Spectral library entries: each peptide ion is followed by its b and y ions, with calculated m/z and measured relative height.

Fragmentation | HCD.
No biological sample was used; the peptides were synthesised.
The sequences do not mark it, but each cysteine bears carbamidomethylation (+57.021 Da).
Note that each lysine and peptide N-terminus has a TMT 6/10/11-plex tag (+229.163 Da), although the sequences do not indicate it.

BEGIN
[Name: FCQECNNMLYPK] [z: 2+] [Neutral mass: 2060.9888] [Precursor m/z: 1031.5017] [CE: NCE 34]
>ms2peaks
376.276 = 120 "y1",
377.239 = 80 "b1",
473.328 = 999 "y2",
537.269 = 70 "b2",
636.392 = 200 "y3",
665.328 = 60 "b3",
749.476 = 60 "y4",
794.370 = 90 "b4",
1068.444 = 60 "b6",
1182.487 = 120 "b7",
1313.527 = 170 "b8",
1426.611 = 170 "b9",
1589.675 = 140 "b10"
END

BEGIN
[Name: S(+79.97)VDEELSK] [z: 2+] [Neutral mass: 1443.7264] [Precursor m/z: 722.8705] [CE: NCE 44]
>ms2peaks
376.276 = 939 "y1",
397.169 = 300 "b1",
463.308 = 999 "y2",
576.392 = 460 "y3",
611.264 = 60 "b3",
705.434 = 160 "y4",
740.307 = 20 "b4",
834.477 = 200 "y5",
869.349 = 20 "b5",
949.504 = 110 "y6",
1048.572 = 40 "y7"
END

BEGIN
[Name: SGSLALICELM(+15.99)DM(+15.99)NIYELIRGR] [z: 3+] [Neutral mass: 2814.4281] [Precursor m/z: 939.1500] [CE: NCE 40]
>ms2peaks
175.119 = 130 "y1",
232.140 = 150 "y2",
307.708 = 110 "y5++",
317.202 = 70 "b1",
374.224 = 50 "b2",
388.242 = 30 "y3",
453.761 = 50 "y7++",
461.256 = 210 "b3",
501.326 = 30 "y4",
510.303 = 40 "y8++",
567.325 = 60 "y9++",
574.340 = 380 "b4",
614.410 = 60 "y5",
640.843 = 20 "y10++",
645.377 = 999 "b5",
743.452 = 50 "y6",
758.461 = 899 "b6",
871.545 = 420 "b7",
906.516 = 70 "y7",
1019.600 = 20 "y8",
1031.576 = 100 "b8",
1160.618 = 150 "b9",
1273.702 = 50 "b10"
END

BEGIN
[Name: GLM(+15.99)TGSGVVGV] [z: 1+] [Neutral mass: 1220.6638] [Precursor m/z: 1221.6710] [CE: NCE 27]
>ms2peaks
287.192 = 20 "b1",
400.276 = 150 "b2",
547.311 = 200 "b3",
648.359 = 190 "b4",
675.367 = 30 "y8",
705.380 = 120 "b5",
792.412 = 190 "b6",
822.403 = 50 "y9",
849.434 = 160 "b7",
935.487 = 20 "y10",
948.502 = 859 "b8",
1047.571 = 999 "b9",
1104.592 = 250 "b10"
END

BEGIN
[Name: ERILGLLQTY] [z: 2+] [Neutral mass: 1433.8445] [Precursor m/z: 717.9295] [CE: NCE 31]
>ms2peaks
182.081 = 140 "y1",
283.129 = 200 "y2",
359.213 = 30 "b1",
399.755 = 20 "b5++",
411.187 = 40 "y3",
456.297 = 100 "b6++",
512.839 = 230 "b7++",
515.314 = 30 "b2",
524.271 = 10 "y4",
576.869 = 999 "b8++",
627.393 = 519 "b9++",
628.398 = 30 "b3",
741.482 = 60 "b4",
798.503 = 50 "b5",
911.588 = 210 "b6",
1024.672 = 340 "b7",
1076.646 = 30 "y9",
1152.730 = 260 "b8",
1253.778 = 20 "b9"
END